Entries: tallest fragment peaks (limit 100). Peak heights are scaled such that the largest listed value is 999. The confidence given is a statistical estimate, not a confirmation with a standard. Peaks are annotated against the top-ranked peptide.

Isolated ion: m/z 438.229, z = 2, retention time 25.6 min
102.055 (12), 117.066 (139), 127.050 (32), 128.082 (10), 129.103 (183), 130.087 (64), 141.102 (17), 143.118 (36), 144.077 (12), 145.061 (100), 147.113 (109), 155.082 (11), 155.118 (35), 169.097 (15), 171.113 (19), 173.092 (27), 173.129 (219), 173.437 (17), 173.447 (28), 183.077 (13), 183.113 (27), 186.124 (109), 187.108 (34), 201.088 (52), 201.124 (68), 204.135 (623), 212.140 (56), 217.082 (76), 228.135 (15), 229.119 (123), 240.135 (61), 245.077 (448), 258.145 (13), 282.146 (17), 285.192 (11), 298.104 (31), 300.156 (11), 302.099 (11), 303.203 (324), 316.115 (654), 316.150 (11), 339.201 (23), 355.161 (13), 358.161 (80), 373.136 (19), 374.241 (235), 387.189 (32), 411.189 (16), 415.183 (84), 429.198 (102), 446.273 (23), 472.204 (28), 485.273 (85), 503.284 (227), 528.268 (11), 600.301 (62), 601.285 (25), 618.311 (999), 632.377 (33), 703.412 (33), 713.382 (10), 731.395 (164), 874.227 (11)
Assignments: y1 +K = 147.113, y2 +G = 204.135, y3 +V = 303.203, y4 +A = 374.241, y5 +E = 503.284, y6 +D = 618.311, y7 +I = 731.395, b2 +GS = 145.061, b3 +I = 258.145, y1-18 = 129.103, y1-17 = 130.087, y2-18 = 186.124, y2-17 = 187.108, y3-18 = 285.192, y5-18 = 485.273, y6-18 = 600.301, y6-17 = 601.285, y7-18 = 713.382, b2-18 = 127.050, b3-18 = 240.135, b4-18 = 355.161, a2 = 117.066, internal AV-28 = 143.118, internal AV = 171.113, internal EA-28 = 173.092, internal SI-28 = 173.129, internal EA-18 = 183.077, internal SI-18 = 183.113, internal EA = 201.088, internal SI = 201.124, internal DE-28 = 217.082, internal AVG = 228.135, internal ID = 229.119, internal DE = 245.077, internal EAV-18 = 282.146, internal DEA-18 = 298.104, internal EAV = 300.156, internal DEA = 316.115, internal SID = 316.150, internal IDE = 358.161, internal DEAV = 415.183, internal IDEA = 429.198, Imm-E = 102.055
Proposed sequence: GSIDEAVGK (prob. 0.99)
PTMs: none | Elemental formula: C36H62N10O15 | Theoretical neutral mass: 874.4396 Da | Bond coverage: 7 of 8 | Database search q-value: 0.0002 | Protein match: Carbonic anhydrase-related protein (CA8, P35219) | Residues: 151-159 | Observed mass: 874.443 Da

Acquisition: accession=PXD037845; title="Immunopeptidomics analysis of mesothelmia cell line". The sample was obtained from Homo sapiens. Prep note: protease digestion skipped. Which instrument? Orbitrap Fusion.